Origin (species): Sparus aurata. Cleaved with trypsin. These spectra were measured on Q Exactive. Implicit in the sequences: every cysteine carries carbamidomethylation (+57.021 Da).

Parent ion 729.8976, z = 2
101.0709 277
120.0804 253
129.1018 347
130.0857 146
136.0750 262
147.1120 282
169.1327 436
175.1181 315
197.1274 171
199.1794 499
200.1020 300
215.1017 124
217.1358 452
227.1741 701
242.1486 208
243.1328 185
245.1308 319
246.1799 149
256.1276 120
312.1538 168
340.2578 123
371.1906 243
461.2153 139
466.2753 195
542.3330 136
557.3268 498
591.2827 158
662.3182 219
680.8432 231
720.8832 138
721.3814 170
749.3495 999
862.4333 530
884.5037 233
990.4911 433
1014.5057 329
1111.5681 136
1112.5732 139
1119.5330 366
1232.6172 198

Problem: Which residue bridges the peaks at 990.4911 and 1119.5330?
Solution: The step is 129.0419; glutamate (E) has residue mass 129.0426 and matches it.

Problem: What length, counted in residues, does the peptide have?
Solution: Residue count: 13.

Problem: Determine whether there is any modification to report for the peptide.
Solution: Modifications to report: none.

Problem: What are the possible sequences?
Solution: LLLEQISANSQSR
Confidence: very strong

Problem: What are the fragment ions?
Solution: imm. Q (101.0709), y1+ (175.1181), a2+ (199.1794), b2+ (227.1741), internal QI (242.1486), internal LE (243.1328), b3+ (340.2578), internal LEQ (371.1906), y5+ (591.2827), y6+ (662.3182), prec-H2O++ (720.8832), prec-NH3++ (721.3814), y7+ (749.3495), y8+ (862.4333), y9+ (990.4911), y10+ (1119.5330), y11+ (1232.6172)

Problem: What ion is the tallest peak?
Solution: m/z 749.3495, ion y7+, the last 7 residues (SANSQSR), charge 1+.

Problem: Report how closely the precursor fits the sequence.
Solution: The calculated m/z is 729.8992, so the error is -2.2 ppm.

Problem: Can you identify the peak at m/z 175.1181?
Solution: Identity of m/z 175.1181: y1+ - the last residue (R), charge 1+.

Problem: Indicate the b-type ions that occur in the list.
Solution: b2 and b3.